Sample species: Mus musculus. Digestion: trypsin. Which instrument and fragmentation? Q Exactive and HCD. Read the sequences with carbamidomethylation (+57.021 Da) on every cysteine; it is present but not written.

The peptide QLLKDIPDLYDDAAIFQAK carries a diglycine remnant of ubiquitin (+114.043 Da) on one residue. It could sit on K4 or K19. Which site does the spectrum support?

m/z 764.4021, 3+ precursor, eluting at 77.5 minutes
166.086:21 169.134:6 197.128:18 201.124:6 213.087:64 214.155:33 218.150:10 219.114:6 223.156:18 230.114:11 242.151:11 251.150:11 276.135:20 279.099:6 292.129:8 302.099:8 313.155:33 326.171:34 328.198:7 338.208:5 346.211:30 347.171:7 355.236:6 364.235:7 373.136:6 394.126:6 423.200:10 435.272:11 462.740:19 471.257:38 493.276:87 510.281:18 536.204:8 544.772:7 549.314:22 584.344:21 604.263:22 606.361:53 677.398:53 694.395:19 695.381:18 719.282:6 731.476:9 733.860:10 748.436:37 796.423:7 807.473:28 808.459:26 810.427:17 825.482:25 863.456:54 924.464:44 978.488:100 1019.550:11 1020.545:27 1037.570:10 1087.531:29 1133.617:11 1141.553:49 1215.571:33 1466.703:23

Modification at K4 explains y4 at 493.276, y8 at 863.456 and y9 at 978.488; modification at K19 does not. Position of the modification: K4. Written out: QLLK[+114.0429]DIPDLYDDAAIFQAK.

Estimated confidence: almost certain
Interpreted peaks: 218.15 = y2 | 346.21 = y3 | 493.28 = y4 | 606.36 = y5 | 677.40 = y6 | 748.44 = y7 | 863.46 = y8 | 978.49 = y9 | 1141.55 = y10 | 1466.70 = y13 | 733.86 = y13++ | 242.15 = b2 | 355.24 = b3 | 825.48 = b6 | 1037.57 = b8 | 201.12 = y2-NH3 | 328.20 = y3-H2O | 338.21 = b3-NH3 | 694.40 = b5-H2O | 807.47 = b6-H2O | 808.46 = b6-NH3 | 1019.55 = b8-H2O | 1020.55 = b8-NH3 | 510.28 = b8-H2O++ | 1133.62 = b9-NH3 | 214.16 = a2 | 213.09 = int PD | 276.14 = int FQ | 279.10 = int YD | 302.10 = int DDA | 326.17 = int DIP | 347.17 = int FQA | 373.14 = int DDAA | 394.13 = int YDD | 471.26 = int LK[+114.0429]D | 584.34 = int LLK[+114.0429]D | 604.26 = int PDLYD